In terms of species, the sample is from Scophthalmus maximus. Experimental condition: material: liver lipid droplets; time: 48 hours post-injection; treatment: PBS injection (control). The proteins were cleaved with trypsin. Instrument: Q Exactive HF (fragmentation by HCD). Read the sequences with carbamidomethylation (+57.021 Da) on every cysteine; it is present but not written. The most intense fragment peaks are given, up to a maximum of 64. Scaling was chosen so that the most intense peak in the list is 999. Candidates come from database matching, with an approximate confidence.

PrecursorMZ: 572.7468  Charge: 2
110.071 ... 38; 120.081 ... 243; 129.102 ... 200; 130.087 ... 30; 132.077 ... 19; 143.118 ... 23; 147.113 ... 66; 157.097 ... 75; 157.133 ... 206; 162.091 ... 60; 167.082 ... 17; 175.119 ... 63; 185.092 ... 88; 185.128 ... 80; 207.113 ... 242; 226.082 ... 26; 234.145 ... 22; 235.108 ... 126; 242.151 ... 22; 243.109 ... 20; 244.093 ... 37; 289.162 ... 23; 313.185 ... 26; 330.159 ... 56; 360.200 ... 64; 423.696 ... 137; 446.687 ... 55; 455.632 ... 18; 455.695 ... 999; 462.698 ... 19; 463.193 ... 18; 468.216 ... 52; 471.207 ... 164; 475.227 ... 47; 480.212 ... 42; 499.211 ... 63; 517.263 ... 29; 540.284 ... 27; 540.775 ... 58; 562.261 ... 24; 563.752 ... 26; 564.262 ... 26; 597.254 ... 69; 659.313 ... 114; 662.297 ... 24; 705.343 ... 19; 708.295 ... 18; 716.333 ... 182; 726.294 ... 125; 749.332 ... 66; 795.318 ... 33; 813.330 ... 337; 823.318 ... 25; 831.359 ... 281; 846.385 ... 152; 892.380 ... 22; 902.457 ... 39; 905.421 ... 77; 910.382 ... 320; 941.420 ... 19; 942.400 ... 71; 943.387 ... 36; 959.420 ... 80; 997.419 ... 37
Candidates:
* FSPSEESM(+15.99)SK - confident, 99%
Calculated monoisotopic mass: 1143.4754 Da
Precursor error: +3.2 ppm
Explained intensity: 62%
Bonds covered: 8 of 9
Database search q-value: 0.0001
Neutral mass: 1143.479 Da
Order not shown by the fragments: S7-M8
Fragment ions:
ion	m/z
immonium F	120.08
y1-H2O	129.10
y1-NH3	130.09
y1	147.11
internal SP-CO	157.10
internal SP-H2O	167.08
internal SP	185.09
a2	207.11
y2	234.15
b2	235.11
y8-CH4SO++	423.70
y8-H2O++	446.69
y8++	455.70
y4	468.22
y9++	499.21
y5	597.25
y6-CH4SO	662.30
y6	726.29
y7-CH4SO	749.33
y7-H2O	795.32
y7	813.33
y8-CH4SO	846.39
y8-H2O	892.38
y8	910.38
y9	997.42